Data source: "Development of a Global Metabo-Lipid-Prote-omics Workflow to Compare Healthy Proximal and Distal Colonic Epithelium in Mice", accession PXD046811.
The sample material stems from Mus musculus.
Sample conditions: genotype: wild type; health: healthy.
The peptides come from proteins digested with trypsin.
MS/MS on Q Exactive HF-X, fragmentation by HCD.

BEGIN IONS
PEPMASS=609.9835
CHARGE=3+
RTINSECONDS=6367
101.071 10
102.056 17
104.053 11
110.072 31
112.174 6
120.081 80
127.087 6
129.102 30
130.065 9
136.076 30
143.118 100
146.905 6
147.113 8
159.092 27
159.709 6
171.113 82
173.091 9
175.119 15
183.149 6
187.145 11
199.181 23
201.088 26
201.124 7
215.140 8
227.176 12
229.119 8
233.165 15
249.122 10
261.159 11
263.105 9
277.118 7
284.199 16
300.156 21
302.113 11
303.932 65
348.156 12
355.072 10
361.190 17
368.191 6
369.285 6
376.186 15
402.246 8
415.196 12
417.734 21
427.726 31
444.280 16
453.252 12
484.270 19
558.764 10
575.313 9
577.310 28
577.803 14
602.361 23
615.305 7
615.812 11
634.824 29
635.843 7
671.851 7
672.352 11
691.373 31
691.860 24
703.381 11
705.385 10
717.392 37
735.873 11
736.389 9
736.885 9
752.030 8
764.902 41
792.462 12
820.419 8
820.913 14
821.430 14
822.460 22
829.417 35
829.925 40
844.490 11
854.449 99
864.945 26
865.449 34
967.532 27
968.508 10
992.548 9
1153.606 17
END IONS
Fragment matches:
- 175.12: y1
- 402.25: y3
- 602.36: y5
- 717.39: y6
- 854.45: y7
- 427.73: y7^2
- 967.53: y8
- 484.27: y8^2
- 1153.61: y9
- 577.31: y9^2
- 634.82: y10^2
- 691.37: y11^2
- 764.90: y12^2
- 829.42: y13^2
- 864.95: y14^2
- 171.11: b2
- 300.16: b3
- 820.42: y13-H2O^2
- 820.91: y13-NH3^2
- 143.12: a2
- 173.09: AE-CO internal
- 201.09: AE internal
- 201.12: TV internal
- 229.12: LD internal
- 233.17: FL-CO internal
- 249.12: EF-CO internal
- 261.16: FL internal
- 277.12: EF internal
- 302.11: DW internal
- 348.16: AEF internal
- 376.19: FLD internal
- 415.20: LDW internal
- 101.07: imm Q
- 102.06: imm E
- 110.07: imm H
- 120.08: imm F
- 159.09: imm W
- 829.93: y13^2 isotope
- 865.45: y14^2 isotope
Match: VAEFLDWIHDTVQVR (confidence 99%)
Chemical formula: C84H126N22O24
Calculated monoisotopic mass: 1826.9315 Da
Mass error: -1.6 ppm
Explained intensity: 65%
Cleavages seen: 12 of 14
Taxon: Mus musculus
Neutral mass: 1826.929 Da